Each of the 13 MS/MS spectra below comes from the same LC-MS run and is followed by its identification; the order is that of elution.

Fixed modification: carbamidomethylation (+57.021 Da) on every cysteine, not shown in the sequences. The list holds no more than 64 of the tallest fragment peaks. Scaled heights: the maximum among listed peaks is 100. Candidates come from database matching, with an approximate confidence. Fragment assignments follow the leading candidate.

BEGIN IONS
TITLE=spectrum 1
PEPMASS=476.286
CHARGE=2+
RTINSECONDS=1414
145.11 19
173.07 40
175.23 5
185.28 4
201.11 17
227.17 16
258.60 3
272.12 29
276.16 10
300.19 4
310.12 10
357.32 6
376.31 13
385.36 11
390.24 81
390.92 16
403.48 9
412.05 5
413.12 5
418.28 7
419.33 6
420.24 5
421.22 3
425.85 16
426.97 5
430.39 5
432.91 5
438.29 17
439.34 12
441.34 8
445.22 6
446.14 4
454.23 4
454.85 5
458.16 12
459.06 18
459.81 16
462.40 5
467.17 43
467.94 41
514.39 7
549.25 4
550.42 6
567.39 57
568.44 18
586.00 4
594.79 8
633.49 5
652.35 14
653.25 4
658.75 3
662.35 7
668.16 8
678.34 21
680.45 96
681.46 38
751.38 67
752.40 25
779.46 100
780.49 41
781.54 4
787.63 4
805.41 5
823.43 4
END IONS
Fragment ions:
a2	145.11
b2	173.07
b3	272.12
y2	310.12
b4	385.36
y6++	390.24
b7++	403.48
y7++	425.85
y3	438.29
precursor-H2O++	467.17
b5	514.39
y4-H2O	549.25
y4	567.39
y4 isotope	568.44
y5-H2O	662.35
y5	680.45
y5 isotope	681.46
y6	779.46
y6 isotope	780.49
b7	805.41
Call: TAVIEKYK, probability 0.99
Bond coverage: 7 of 7

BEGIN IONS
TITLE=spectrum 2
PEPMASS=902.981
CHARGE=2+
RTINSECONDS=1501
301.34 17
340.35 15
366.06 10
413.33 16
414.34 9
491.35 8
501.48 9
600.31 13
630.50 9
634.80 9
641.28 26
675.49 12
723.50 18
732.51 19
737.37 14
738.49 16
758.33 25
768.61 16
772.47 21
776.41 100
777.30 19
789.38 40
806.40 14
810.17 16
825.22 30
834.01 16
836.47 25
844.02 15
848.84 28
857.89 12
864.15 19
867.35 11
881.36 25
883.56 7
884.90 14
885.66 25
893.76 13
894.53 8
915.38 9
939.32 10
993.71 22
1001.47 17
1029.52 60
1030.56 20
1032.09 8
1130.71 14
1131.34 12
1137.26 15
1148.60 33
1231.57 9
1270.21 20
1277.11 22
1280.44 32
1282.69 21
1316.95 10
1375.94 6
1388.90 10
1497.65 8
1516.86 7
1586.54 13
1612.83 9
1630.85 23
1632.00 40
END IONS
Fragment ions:
y6	675.49
y7-H2O or b14++	758.33
y7	776.41
y7 isotope	777.30
b9	1029.52
b9 isotope	1030.56
y11	1148.60
b11	1231.57
b15-H2O	1612.83
b15	1630.85
Call: YHTVRGSLDTTGVKDR, probability 0.99
Bond coverage: 5 of 15

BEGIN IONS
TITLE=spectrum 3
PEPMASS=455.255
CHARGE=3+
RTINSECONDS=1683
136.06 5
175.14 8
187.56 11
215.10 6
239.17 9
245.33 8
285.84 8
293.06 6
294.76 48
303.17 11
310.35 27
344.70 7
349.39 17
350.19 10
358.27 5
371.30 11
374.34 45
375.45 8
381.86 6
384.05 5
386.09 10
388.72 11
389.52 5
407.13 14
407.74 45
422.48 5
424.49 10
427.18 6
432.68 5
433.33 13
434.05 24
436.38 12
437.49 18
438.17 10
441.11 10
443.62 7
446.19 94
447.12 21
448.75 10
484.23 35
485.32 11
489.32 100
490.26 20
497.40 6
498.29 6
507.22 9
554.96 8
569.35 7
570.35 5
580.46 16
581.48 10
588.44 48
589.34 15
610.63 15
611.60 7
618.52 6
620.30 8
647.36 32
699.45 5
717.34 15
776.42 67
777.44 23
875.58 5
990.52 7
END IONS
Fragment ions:
immonium Y	136.06
y1	175.14
y3++	187.56
b2-NH3	239.17
y4++	245.33
y5-H2O++	285.84
y5++	294.76
y2	303.17
b3	371.30
y3	374.34
y3 isotope	375.45
b6++	388.72
y10+++	422.48
b7++	438.17
y7++	441.11
b4	484.23
b4 isotope	485.32
y4	489.32
y4 isotope	490.26
y8++	497.40
y9++	554.96
y5	588.44
y5 isotope	589.34
b5	647.36
y6-H2O	699.45
y6	717.34
b6	776.42
b6 isotope	777.44
b7	875.58
b8	990.52
Call: VRDLYEVDAKR, probability 0.99
Bond coverage: 10 of 10

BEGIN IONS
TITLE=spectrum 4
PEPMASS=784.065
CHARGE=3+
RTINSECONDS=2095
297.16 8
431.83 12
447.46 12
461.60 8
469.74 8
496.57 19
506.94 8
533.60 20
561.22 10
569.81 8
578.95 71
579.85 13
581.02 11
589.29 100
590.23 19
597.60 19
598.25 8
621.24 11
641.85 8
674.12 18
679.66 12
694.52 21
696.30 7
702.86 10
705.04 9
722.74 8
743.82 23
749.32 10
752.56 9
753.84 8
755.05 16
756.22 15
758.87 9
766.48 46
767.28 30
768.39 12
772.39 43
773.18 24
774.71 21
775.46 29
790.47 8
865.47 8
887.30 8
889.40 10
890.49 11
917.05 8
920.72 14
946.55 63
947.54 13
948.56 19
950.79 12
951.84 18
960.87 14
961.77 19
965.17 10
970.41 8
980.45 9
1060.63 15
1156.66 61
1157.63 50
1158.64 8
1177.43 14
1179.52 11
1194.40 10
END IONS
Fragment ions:
b3-H2O	297.16
b8++	469.74
y5	561.22
y11-H2O++	569.81
y11++	578.95
b11++	598.25
y19+++	679.66
b13++	702.86
y8	889.40
y9	946.55
y9 isotope	947.54
y11	1156.66
y11 isotope	1157.63
b11	1194.40
Call: QGEDSRQHAGQPIGSQLEGVTR, probability 0.99
Bond coverage: 6 of 21

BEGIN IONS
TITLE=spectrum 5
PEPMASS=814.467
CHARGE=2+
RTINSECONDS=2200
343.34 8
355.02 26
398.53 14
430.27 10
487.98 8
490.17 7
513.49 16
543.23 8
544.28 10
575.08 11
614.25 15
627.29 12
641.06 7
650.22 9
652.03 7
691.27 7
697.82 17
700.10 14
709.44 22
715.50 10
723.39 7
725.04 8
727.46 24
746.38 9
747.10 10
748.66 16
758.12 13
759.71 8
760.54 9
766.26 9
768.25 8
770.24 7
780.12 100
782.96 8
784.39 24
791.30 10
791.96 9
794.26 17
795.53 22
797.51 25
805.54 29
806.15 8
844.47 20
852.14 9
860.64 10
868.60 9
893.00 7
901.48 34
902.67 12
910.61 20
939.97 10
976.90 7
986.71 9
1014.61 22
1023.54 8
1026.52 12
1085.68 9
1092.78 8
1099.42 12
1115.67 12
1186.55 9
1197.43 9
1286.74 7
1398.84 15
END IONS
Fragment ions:
b3	343.34
b5	513.49
y5	575.08
b6	614.25
y14++	700.10
b7-H2O	709.44
b7	727.46
b8	784.39
precursor-H2O++	805.54
y8	844.47
y9	901.48
y9 isotope	902.67
y10	1014.61
y11	1115.67
y12	1186.55
y14	1398.84
Call: TKIVATLGPATSSPER, probability 0.99
Bond coverage: 8 of 15

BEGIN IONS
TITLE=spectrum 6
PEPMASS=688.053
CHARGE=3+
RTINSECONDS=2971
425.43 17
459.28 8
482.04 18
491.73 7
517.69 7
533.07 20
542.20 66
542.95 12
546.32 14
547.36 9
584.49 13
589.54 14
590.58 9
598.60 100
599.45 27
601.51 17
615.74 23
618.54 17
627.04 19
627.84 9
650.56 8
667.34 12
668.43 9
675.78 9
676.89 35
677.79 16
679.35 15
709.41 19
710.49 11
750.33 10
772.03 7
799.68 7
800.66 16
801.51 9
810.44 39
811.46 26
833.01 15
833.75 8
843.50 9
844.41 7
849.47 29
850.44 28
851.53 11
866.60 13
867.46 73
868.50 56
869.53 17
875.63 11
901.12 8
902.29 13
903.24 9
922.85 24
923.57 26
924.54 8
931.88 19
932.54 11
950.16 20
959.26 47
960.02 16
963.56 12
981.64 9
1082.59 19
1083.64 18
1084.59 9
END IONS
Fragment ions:
y4	459.28
b11++	542.20
y5	546.32
b12++	598.60
b13++	627.04
y6	709.41
y6 isotope	710.49
y7	810.44
y7 isotope	811.46
b8	843.50
y8-H2O	849.47
y8	867.46
b18++	902.29
y9-NH3	963.56
b11	1082.59
Call: TVINTDKAPAAIGTYSQAIK, probability 0.99
Bond coverage: 8 of 19

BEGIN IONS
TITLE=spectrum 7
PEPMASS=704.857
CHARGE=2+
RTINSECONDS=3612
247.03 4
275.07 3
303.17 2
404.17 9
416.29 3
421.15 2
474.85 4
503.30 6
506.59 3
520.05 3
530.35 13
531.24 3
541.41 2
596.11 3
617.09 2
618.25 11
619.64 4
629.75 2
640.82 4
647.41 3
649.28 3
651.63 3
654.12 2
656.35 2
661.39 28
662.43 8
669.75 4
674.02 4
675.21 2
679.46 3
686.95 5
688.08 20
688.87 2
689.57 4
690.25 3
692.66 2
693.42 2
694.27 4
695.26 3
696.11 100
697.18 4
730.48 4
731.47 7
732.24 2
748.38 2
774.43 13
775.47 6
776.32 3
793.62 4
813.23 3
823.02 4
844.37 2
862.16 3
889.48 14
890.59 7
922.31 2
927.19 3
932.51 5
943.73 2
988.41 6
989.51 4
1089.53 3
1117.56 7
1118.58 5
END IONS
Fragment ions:
b2-NH3	275.07
y2	303.17
b3-NH3	404.17
y3	416.29
b3	421.15
b4-NH3	503.30
y4	530.35
y4 isotope	531.24
b5-NH3	618.25
y5	661.39
y5 isotope	662.43
precursor-H2O++	696.11
b6	748.38
y6	774.43
y6 isotope	775.47
y7	889.48
y7 isotope	890.59
b9-NH3	1089.53
y9	1117.56
y9 isotope	1118.58
Call: QYEVDIMNLQR, probability 0.99
Bond coverage: 8 of 10

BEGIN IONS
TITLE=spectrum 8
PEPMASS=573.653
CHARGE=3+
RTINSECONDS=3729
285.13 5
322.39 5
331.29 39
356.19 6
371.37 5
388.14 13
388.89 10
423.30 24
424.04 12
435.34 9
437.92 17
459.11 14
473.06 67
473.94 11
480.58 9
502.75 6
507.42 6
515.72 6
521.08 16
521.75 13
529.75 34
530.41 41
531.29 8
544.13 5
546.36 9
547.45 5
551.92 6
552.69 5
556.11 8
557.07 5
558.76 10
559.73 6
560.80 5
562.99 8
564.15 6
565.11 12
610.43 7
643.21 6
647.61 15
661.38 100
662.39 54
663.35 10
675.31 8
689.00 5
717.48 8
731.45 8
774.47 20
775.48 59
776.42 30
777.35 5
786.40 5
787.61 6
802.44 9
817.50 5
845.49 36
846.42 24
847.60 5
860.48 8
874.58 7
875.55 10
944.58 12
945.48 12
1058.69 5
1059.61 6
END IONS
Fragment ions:
y5++	331.29
b4	356.19
b8++ or y6++	388.14
b9++	423.30
y3	435.34
y7++	437.92
b10++ or y8++	473.06
b11++	529.75
y4-H2O	546.36
y5	661.38
y5 isotope	662.39
b7	675.31
b8	774.47
y6	775.48
y6 isotope	776.42
b9	845.49
b9 isotope	846.42
y7	874.58
b10	944.58
b11	1058.69
Call: KAGVDFGVAVNPEFLR, probability 0.99
Bond coverage: 7 of 15

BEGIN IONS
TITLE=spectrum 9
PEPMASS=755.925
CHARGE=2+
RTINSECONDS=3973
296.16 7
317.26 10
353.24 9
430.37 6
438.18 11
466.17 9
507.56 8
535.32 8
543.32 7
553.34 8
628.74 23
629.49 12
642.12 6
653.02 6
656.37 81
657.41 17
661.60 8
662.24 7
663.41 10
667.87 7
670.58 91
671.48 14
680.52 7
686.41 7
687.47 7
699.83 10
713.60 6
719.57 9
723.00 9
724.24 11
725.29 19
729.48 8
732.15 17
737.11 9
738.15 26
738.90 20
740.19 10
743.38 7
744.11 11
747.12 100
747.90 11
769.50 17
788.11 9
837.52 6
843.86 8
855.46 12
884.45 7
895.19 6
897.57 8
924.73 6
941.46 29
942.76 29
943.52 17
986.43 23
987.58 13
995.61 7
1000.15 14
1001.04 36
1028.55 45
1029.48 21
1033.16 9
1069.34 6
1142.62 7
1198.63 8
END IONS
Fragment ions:
b3-NH3	296.16
y3	317.26
b4-NH3	353.24
y4	430.37
b5-NH3	466.17
b6-NH3	553.34
y6	656.37
y6 isotope	657.41
b8-NH3	725.29
precursor-H2O++	747.12
y7	769.50
b9-H2O	837.52
b9	855.46
y8	884.45
y9	941.46
y10	1028.55
y10 isotope	1029.48
y12	1198.63
Call: QALGLSGDLPELARA, probability 0.99
Bond coverage: 8 of 14

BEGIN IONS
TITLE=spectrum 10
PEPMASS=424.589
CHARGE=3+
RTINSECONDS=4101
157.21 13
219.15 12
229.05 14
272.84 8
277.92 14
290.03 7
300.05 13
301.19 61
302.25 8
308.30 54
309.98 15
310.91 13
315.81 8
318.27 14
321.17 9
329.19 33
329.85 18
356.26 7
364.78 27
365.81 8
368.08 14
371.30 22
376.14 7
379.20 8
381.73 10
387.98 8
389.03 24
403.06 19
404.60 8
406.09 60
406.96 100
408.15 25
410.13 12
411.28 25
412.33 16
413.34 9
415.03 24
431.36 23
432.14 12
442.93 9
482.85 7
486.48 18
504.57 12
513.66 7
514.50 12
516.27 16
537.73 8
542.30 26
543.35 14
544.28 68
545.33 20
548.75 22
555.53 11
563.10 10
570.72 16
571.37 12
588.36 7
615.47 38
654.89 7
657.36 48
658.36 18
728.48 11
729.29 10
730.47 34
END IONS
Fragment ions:
a2	219.15
y3	301.19
b6++	308.30
b3	318.27
y6++	329.19
y7++	364.78
y4-H2O	411.28
b4	431.36
b9++	486.48
y10++	513.66
y5	542.30
b5	544.28
b5 isotope	545.33
b6	615.47
y6	657.36
y6 isotope	658.36
y7	728.48
b7	730.47
Call: FVAILADLQGPK, probability 0.99
Bond coverage: 7 of 11

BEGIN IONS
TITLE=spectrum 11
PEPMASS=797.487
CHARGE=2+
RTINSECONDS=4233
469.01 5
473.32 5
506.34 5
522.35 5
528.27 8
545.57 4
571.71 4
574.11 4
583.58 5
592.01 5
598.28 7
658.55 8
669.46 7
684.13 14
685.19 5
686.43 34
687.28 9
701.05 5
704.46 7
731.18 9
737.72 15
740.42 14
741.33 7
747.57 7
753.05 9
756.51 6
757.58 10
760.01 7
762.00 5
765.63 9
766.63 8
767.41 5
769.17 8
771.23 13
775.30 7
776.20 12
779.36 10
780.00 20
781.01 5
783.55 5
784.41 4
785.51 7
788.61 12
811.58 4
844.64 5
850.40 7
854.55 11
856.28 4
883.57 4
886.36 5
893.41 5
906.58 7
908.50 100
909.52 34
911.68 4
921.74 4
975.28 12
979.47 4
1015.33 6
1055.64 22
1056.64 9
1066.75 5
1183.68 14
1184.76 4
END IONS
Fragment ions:
y4	473.32
b5-NH3	522.35
y10++	528.27
b6-NH3	669.46
b6	686.43
b6 isotope	687.28
y7	740.42
y7 isotope	741.33
b7	783.55
precursor-H2O++	788.61
y8	811.58
b8	854.55
y9	908.50
y9 isotope	909.52
y10	1055.64
y10 isotope	1056.64
y11	1183.68
y11 isotope	1184.76
Call: LLLAQFPAPVAAQVR, probability 0.99
Bond coverage: 6 of 14

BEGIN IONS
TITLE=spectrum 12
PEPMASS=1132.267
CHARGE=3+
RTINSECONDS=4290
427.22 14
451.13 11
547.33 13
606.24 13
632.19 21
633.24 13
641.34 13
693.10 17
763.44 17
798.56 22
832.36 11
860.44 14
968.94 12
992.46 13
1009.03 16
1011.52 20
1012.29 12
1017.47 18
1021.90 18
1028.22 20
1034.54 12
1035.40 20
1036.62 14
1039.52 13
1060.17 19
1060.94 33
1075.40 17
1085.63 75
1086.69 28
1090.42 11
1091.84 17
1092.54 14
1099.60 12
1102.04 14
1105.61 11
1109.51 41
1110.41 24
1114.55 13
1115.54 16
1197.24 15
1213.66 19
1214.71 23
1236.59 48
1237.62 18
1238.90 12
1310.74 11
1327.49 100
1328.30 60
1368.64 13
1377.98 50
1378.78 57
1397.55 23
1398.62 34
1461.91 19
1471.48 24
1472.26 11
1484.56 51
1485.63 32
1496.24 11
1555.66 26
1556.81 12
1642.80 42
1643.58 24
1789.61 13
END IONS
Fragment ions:
y9++	451.13
y6	632.19
b5	641.34
y25+++	798.56
b24+++	832.36
b20++	1035.40
y22-H2O++ or y31+++	1060.17
y11	1085.63
y11 isotope	1086.69
b21++	1091.84
y25++	1197.24
y12	1213.66
y27++	1327.49
y28++	1377.98
y14	1397.55
y29-H2O++	1461.91
Call: TDTHWTPYGAQVVAGQLATAIKPSGLVPESGSR, probability 0.90
Bond coverage: 9 of 32

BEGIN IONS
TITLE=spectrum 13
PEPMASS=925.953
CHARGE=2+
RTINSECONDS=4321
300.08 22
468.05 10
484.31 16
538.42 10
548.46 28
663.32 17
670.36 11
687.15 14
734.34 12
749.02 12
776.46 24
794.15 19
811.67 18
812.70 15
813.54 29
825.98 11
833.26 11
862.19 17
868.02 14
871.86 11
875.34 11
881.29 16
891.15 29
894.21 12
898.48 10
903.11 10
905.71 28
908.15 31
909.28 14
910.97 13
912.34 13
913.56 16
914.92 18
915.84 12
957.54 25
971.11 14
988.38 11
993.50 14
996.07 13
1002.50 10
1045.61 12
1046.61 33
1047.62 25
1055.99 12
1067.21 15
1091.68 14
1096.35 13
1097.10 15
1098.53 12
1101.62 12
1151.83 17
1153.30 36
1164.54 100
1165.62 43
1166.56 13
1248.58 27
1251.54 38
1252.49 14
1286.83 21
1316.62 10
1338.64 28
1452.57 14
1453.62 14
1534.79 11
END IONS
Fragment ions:
b2	300.08
y6	663.32
b6-NH3	670.36
y7	734.34
y14++	776.46
y8	881.29
y10	1164.54
y10 isotope	1165.62
y11	1251.54
y11 isotope	1252.49
y12	1338.64
y13	1452.57
y13 isotope	1453.62
Call: LWVNSSPWFADTDNAK, probability 0.99
Bond coverage: 8 of 15

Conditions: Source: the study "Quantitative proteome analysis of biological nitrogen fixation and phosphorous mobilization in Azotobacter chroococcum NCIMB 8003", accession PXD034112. Experimental condition: organism: Azotobacter chroococcum; strain: NCIMB 8003; material: cells. Cleaved with trypsin. Instrument: Orbitrap Fusion; fragmentation: CID. MS2 resolution: low (0.5 m/z tolerance).